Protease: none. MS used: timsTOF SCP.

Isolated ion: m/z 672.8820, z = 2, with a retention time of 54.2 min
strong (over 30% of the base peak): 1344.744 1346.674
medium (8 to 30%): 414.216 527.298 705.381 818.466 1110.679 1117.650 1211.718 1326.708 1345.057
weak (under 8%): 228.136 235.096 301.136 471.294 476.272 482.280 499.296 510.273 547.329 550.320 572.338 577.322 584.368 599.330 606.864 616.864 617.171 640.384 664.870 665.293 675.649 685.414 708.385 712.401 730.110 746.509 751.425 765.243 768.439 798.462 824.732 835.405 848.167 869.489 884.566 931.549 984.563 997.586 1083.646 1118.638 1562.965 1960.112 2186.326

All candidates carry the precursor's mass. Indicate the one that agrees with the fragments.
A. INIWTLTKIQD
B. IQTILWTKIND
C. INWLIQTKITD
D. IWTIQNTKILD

Option C.

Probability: 99%
Fragment assignments: 235.096 is y2; 476.272 is y4; 577.322 is y5; 705.381 is y6; 818.466 is y7; 931.549 is y8; 228.136 is b2; 414.216 is b3; 527.298 is b4; 640.384 is b5; 768.439 is b6; 869.489 is b7; 997.586 is b8; 499.296 is b8(2+); 1110.679 is b9; 1211.718 is b10; 550.320 is y9-18(2+); 510.273 is b4-17; 751.425 is b6-17; 547.329 is b9-17(2+); 1344.744 is parent; 471.294 is int IQTK